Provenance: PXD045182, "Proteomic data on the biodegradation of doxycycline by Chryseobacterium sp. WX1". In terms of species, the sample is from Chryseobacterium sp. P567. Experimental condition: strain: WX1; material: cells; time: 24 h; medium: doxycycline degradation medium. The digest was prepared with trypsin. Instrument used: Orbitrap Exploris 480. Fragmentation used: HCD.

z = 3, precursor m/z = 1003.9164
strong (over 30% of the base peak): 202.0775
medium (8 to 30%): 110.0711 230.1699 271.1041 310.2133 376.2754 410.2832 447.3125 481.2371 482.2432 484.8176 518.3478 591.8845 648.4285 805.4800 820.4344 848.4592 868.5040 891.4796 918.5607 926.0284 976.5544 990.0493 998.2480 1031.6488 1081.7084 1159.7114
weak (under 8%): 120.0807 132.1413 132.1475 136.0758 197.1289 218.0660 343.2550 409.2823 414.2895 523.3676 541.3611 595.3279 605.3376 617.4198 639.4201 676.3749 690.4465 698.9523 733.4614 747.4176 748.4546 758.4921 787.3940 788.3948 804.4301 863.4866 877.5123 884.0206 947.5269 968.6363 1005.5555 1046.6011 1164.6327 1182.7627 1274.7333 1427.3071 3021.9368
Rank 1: [+229.1629]-GK[+229.1629]NPIITLTSHDN[+0.9840]QLLGMVAAK[+229.1629]
Match probability: 98%
Molecular formula: C125[13C]12H232N31[15N]3O38S
Calculated monoisotopic mass: 3008.7301 Da
Intensity explained: 46%
Cleavages seen: 16 of 21
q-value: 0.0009
Precursor neutral mass: 3008.727 Da
Residues whose order the peaks leave open: G1-N3, P4-I5, S10-D12
Explained peaks:
376.2754 y1
447.3125 y2
518.3478 y3
617.4198 y4
748.4546 y5
805.4800 y6
918.5607 y7
1031.6488 y8
1159.7114 y9
1274.7333 y10
758.4921 b3
968.6363 b5
484.8176 b5(2+)
1081.7084 b6
541.3611 b6(2+)
1182.7627 b7
591.8845 b7(2+)
648.4285 b8(2+)
698.9523 b9(2+)
868.5040 b12(2+)
926.0284 b13(2+)
990.0493 b14(2+)
1046.6011 b15(2+)
639.4201 b8-H2O(2+)
690.4465 b9-NH3(2+)
733.4614 b10-H2O(2+)
998.2480 parent-NH3(3+)
110.0711 imm. H
230.1699 intact tag